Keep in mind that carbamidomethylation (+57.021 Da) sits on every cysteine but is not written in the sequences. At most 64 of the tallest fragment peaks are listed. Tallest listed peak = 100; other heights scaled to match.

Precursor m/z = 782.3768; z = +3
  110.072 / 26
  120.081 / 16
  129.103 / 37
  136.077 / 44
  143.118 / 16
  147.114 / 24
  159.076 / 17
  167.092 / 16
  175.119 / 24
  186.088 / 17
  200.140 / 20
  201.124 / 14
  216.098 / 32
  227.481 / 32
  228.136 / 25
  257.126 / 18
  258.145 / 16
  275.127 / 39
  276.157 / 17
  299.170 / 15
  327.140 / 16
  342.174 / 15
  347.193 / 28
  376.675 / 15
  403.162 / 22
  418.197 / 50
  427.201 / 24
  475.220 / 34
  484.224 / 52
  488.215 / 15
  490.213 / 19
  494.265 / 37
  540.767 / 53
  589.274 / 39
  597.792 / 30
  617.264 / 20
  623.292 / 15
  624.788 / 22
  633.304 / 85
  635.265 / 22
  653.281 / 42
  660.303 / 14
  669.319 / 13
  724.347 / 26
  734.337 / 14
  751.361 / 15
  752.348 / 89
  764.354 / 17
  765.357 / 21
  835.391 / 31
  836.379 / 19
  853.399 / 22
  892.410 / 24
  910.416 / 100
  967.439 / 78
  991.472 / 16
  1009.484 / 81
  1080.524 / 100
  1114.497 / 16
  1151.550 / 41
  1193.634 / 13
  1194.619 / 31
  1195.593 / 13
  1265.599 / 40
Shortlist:
1) HHNTYVTNLNAAVEGTEFAEK, 0.99
Modifications: none
Molecular formula: C102H153N29O35
Share of listed intensity explained: 86%
Backbone bonds with an ion: 17 of 20
Identified fragments: 910.416: y(8); 1080.524: b(9); 752.348: b(6); 633.304: b(11)++; 1009.484: y(9); 967.439: b(8); 540.767: b(9)++; 484.224: b(8)++; 418.197: b(7)-H2O++; 136.077: Imm-Y; 653.281: b(5); 1151.550: y(11); 1265.599: b(11); 589.274: b(10)-NH3++; 275.127: b(2); 494.265: y(4); 129.103: y(1)-H2O; 475.220: b(8)-H2O++; 216.098: int. NT; 835.391: b(7)-H2O; 597.792: b(10)++; 347.193: y(3); 724.347: y(6); 110.072: Imm-H; 228.136: int. NL; 147.114: y(1); 427.201: b(7)++; 892.410: y(8)-H2O; 624.788: b(11)-NH3++; 635.265: b(5)-H2O; 853.399: b(7); 200.140: int. NL-CO; 490.213: b(4); 836.379: b(7)-NH3; 257.126: int. NAA; 764.354: y(7)-NH3; 276.157: y(2); 186.088: int. NA; 159.076: int. GT; 120.081: Imm-F; 258.145: y(2)-H2O; 327.140: b(5)++; 991.472: y(9)-H2O; 342.174: int. NLN; 376.675: b(6)++; 623.292: y(5); 299.170: int. LNA; 201.124: int. VT; 734.337: b(6)-H2O; 660.303: b(12)-NH3++

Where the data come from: The digesting enzyme was trypsin. How were the spectra acquired? On Q Exactive HF, using HCD.